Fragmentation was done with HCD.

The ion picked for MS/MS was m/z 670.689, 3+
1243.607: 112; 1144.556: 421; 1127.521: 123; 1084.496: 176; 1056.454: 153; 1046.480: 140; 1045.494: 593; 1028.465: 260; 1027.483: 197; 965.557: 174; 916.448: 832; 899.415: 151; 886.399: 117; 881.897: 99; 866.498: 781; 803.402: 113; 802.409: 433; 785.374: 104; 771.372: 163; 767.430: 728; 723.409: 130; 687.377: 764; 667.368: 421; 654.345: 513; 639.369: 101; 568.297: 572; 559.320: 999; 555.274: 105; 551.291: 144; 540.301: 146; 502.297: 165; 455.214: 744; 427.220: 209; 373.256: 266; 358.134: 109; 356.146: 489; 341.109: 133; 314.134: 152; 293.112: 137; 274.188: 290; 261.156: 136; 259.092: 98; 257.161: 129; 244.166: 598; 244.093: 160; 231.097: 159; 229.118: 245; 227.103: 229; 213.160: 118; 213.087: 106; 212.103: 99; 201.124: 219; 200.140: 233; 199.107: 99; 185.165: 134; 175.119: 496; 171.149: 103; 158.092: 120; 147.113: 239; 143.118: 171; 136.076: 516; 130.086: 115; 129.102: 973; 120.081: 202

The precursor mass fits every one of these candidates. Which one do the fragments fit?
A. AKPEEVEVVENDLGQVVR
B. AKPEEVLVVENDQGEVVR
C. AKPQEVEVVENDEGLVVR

The answer is AKPEEVLVVENDQGEVVR, option B. Matched b and y fragment ions: 6 for A, 16 for B and 4 for C.

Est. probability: 0.98
Fragment ions:
158.092  y(1)-NH3+
175.119  y(1)+
185.165  int(VL-CO)
199.107  int(PE-CO)
200.140  b(2)+
201.124  int(EV-CO)
213.160  int(VL)
227.103  int(PE)
229.118  int(EV)
231.097  int(EE-CO)
244.093  int(EN)
257.161  y(2)-NH3+
259.092  int(EE)
274.188  y(2)+
356.146  int(PEE)
358.134  int(NDQ)
373.256  y(3)+
455.214  int(PEEV)
502.297  y(4)+
555.274  b(5)+
559.320  y(5)+
568.297  int(PEEVL)
654.345  b(6)+
667.368  int(PEEVLV)
687.377  y(6)+
767.430  b(7)+
785.374  y(7)-NH3+
802.409  y(7)+
866.498  b(8)+
899.415  y(8)-NH3+
916.448  y(8)+
965.557  b(9)+
1027.483  y(9)-H2O+
1028.465  y(9)-NH3+
1045.494  y(9)+
1127.521  y(10)-NH3+
1144.556  y(10)+